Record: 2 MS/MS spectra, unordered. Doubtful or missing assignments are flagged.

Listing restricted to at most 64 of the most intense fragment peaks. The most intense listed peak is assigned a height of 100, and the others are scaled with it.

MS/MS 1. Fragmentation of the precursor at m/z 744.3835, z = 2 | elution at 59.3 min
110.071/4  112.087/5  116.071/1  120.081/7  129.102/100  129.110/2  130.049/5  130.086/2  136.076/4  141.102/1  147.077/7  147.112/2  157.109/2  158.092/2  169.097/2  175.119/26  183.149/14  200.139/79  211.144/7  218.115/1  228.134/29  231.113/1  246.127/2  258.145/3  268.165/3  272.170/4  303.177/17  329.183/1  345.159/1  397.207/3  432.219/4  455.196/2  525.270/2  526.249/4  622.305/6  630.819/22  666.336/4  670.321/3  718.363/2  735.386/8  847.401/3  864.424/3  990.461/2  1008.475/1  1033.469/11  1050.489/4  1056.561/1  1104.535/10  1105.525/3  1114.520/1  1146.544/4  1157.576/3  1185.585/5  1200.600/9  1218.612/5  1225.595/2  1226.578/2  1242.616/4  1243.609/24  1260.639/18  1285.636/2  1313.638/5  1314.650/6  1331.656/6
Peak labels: immonium R-NH3 at 112.087; immonium F at 120.081; a1 at 129.102; int AP-CO at 141.102; y1-H2O at 157.109; y1-NH3 at 158.092; int AP at 169.097; y1 at 175.119; int PL-CO at 183.149; a2 at 200.139; int PL at 211.144; b2 at 228.134; int PLG at 268.165; y3 at 303.177; int PLGE at 397.207; y4 at 432.219; int PLGEE at 526.249; y11-NH3(2+) at 622.305; y11(2+) at 630.819; y12(2+) at 666.336; y6-NH3 at 718.363; y6 at 735.386; y7-NH3 at 847.401; y7 at 864.424; y9-NH3 at 1033.469; y9 at 1050.489; b9 at 1056.561; y10-NH3 at 1146.544; b10 at 1185.585; b11-NH3 at 1225.595; b11 at 1242.616; y11-NH3 at 1243.609; y11 at 1260.639; b12 at 1313.638; y12-NH3 at 1314.650; y12 at 1331.656
Call: (+57.02)-VAPLGEEFREGAR
How sure: 85%

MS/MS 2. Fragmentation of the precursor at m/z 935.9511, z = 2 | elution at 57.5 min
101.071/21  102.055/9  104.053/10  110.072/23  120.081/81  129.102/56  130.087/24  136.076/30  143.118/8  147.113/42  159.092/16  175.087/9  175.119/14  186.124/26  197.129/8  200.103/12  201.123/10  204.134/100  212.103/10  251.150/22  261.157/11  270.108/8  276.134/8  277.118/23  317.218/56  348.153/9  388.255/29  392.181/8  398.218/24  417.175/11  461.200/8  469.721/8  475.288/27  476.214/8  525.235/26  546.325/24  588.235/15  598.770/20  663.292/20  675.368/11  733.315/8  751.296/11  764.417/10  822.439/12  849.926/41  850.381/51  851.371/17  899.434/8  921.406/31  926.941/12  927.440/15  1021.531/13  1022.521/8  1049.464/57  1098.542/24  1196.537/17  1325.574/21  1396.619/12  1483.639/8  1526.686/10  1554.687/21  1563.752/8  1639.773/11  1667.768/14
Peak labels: immonium Q at 101.071; immonium E at 102.055; immonium F at 120.081; y1-H2O at 129.102; y1-NH3 at 130.087; immonium Y at 136.076; y1 at 147.113; y2-H2O at 186.124; int AQ at 200.103; y2 at 204.134; int QF at 276.134; int FE at 277.118; y3 at 317.218; int FEA at 348.153; y4 at 388.255; y5 at 475.288; int AQFE at 476.214; b9(2+) at 525.235; y6 at 546.325; b5 at 588.235; b10(2+) at 598.770; b11(2+) at 663.292; y7 at 675.368; b13-H2O(2+) at 733.315; b6 at 751.296; y8 at 822.439; y16(2+) at 849.926; b8 at 921.406; parent-H2O(2+) at 926.941; parent-NH3(2+) at 927.440; y10 at 1021.531; b9 at 1049.464; b10 at 1196.537; b11 at 1325.574; b12 at 1396.619; b13 at 1483.639; a14 at 1526.686; b14 at 1554.687; a15 at 1639.773; b15 at 1667.768
Call: D(+57.02)SGRDYVAQFEASALGK
How sure: 75%
Other candidates: (+57.02)-DSGRDYVAQFEASALGK 15%
Too few site-determining ions to place the modification firmly.

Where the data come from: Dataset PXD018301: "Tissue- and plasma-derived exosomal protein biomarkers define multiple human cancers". Species in the dataset: Homo sapiens and Mus musculus. Proteins were subjected to digestion with trypsin. Fragmentation method: HCD.